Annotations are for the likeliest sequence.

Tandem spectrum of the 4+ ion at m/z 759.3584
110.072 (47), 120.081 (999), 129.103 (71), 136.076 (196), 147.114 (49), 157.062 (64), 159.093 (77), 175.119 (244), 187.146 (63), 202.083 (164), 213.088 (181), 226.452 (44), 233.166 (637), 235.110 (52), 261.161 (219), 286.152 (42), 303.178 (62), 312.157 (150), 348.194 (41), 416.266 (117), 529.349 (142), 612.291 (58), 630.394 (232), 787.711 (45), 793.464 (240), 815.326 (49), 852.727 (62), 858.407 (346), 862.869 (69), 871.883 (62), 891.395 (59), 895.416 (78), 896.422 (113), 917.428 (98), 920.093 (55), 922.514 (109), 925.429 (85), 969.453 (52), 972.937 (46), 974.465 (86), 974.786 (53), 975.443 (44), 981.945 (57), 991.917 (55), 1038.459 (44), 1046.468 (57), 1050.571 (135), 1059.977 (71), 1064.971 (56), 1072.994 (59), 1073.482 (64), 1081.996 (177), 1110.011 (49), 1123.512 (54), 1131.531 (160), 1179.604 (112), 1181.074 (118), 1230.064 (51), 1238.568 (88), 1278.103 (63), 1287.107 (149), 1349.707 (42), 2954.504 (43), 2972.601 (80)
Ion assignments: 120.081 immonium F, 233.166 a2, 175.119 y1, 793.464 y6, 630.394 y5, 261.161 b2, 136.076 immonium Y, 213.088 internal PD, 1081.996 y17(2+), 202.083 internal SN, 1131.531 y18(2+), 312.157 internal PDV, 1287.107 y21(2+), 529.349 y4, 1050.571 y8, 1181.074 y19(2+), 416.266 y3, 1179.604 y9, 922.514 y7, 1238.568 y20(2+), 159.093 immonium W, 1073.482 y17-NH3(2+), 1278.103 y21-H2O(2+), 303.178 y2, 1072.994 y17-H2O(2+), 1046.468 y16(2+), 981.945 y15(2+), 235.110 internal FS, 1230.064 y20-NH3(2+), 972.937 y15-H2O(2+), 1349.707 y11, 286.152 y2-NH3, 348.194 b3
Proposed peptides:
* IFSNPDVVAEEPWYGIEQEYTLLQR + a calcium ion in place of two protons (+37.947 Da) (site open) [90%]

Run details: Proteolysis was carried out with trypsin. For these spectra the fragmentation method was HCD.